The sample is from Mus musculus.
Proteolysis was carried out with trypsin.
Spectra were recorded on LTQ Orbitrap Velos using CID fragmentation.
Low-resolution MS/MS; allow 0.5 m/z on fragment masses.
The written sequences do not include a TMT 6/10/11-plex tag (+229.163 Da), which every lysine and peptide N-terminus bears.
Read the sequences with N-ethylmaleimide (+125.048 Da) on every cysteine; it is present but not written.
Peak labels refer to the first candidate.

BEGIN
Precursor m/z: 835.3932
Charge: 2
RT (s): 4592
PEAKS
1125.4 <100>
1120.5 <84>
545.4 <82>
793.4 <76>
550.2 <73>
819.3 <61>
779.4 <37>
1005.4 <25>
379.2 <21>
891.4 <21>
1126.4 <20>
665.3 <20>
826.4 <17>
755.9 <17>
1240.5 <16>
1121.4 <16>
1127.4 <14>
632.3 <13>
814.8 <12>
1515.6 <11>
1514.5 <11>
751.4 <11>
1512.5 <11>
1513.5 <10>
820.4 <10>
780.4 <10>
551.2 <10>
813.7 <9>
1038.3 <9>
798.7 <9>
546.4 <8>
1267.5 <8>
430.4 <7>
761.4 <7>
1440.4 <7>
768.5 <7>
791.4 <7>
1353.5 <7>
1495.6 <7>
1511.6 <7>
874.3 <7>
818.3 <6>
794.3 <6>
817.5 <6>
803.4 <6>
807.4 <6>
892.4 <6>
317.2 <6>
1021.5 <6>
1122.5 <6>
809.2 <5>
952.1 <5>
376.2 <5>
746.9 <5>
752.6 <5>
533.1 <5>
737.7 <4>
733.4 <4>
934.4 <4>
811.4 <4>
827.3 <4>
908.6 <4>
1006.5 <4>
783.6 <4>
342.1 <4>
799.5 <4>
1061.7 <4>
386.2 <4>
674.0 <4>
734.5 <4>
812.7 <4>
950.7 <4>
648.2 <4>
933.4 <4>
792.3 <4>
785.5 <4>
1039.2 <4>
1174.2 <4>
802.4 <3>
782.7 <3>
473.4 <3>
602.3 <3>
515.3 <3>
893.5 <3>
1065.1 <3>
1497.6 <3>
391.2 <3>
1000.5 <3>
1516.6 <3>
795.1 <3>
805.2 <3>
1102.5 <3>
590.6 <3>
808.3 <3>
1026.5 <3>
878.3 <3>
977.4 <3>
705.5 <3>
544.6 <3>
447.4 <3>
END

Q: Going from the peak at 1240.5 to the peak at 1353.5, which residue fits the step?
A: Peak-to-peak difference 113.0; matches leucine or isoleucine (L/I), residue mass 113.1.

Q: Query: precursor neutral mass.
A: From (m/z − 1.00728) × 2 we get 1668.772 Da.

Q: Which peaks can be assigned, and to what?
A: y3 550.2 | y4 665.3 | y6 891.4 | y7 1038.3 | y8 1125.4 | y9 1240.5 | y10 1353.5 | b1 317.2 | b2 430.4 | b3 545.4 | b4 632.3 | b5 779.4 | b7 1005.4 | b8 1120.5 | b9 1267.5 | b10 1495.6 | y2-17 386.2 | y4-17 648.2 | y6-17 874.3 | b5-18 761.4 | b8-18 1102.5 | a5 751.4 | precursor-18^2 826.4 | b3 isotope 546.4 | y3 isotope 551.2 | b5 isotope 780.4 | y6 isotope 892.4 | b7 isotope 1006.5 | y7 isotope 1039.2 | b8 isotope 1121.4 | y8 isotope 1126.4

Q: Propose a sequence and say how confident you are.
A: SLDSFPEDFCR (prob. 99%)

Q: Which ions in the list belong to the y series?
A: y3, y4, y6, y7, y8, y9 and y10.

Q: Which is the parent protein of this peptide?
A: N-terminal kinase-like protein (Scyl1, Q9EQC5), residues 300 to 310.

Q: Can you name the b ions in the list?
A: b1, b2, b3, b4, b5, b7, b8, b9 and b10.